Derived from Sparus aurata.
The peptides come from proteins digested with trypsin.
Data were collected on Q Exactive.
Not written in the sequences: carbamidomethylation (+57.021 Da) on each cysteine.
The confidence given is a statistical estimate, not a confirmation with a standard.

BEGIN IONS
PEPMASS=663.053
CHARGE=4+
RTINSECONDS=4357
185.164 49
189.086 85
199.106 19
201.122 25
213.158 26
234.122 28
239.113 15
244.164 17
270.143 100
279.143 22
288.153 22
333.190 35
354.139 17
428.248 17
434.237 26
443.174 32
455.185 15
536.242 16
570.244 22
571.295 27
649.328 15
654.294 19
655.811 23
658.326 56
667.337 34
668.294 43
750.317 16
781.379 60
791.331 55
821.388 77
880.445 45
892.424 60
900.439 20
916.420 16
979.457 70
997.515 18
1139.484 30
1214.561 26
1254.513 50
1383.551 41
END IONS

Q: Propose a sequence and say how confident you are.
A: STVISEHTVNPTEDCSAYSHTWK
Estimated probability: 99%

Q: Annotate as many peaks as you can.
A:
185.164	VI-CO internal
189.086	b2
199.106	PT internal
201.122	TV internal
213.158	VI internal
239.113	HT internal
270.143	b3-H2O
288.153	b3
333.190	y2
354.139	SEH internal
434.237	y3
443.174	PTED internal
455.185	SEHT internal
570.244	y9^2
571.295	y4
658.326	y5
750.317	y19^3
791.331	y13^2
821.388	y6
892.424	y7
979.457	y8
1139.484	y9
1254.513	y10
1383.551	y11

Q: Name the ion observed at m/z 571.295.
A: The peak at m/z 571.295 is assigned to y4, which represents the last 4 residues (HTWK), charge 1+.

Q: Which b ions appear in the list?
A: b2 and b3.

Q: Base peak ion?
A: The peak at m/z 270.143 comes from b3-H2O, that is, the first 3 residues (STV), charge 1+ after loss of water.